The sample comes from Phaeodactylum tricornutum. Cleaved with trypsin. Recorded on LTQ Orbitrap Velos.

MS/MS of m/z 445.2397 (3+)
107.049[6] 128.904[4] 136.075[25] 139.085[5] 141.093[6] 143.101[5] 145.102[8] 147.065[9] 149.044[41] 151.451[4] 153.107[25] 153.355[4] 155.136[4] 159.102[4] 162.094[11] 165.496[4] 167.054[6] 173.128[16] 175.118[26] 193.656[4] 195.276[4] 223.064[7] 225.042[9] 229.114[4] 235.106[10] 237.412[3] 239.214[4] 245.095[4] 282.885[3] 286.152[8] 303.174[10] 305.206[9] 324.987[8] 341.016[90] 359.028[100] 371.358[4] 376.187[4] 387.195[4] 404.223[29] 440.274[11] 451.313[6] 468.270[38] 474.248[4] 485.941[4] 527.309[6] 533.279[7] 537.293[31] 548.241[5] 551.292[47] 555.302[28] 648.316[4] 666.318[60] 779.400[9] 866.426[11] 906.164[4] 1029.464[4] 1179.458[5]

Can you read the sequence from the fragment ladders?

The precursor has m/z 445.2397 and charge 3+, which gives a neutral mass of 1332.697 Da.

The y ladder begins at 19.018 (water plus a proton) and is read from the C-terminus:
y1 175.118: +156.100 = R
y2 303.174: +128.056 = Q
y3 404.223: +101.049 = T
y4 551.292: +147.069 = F
y5 666.318: +115.026 = D
y6 779.400: +113.082 = L/I
y7 866.426: +87.026 = S
Spacing between the final y ion and MH+: 467.28 = Y with the terminal +304.21

Start at 1.007 (a proton) and follow the b series from the N-terminus:
b1 468.270: +467.263 = Y with the terminal +304.21
b2 555.302: +87.032 = S

The peptide [iTRAQ8plex]-YSLDFTQR is the match, with a theoretical mass of 1332.698 Da. Caveat: nothing in these steps tells L from I.

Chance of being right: 99%
Peak annotations:
ion	m/z
imm Y	136.075
y1	175.118
y2-NH3	286.152
y2	303.174
int LDF	376.187
y3-NH3	387.195
y3	404.223
a1	440.274
b1	468.270
a2	527.309
y4-H2O	533.279
b2-H2O	537.293
y4	551.292
b2	555.302
y5-H2O	648.316
y5	666.318
y6	779.400
y7	866.426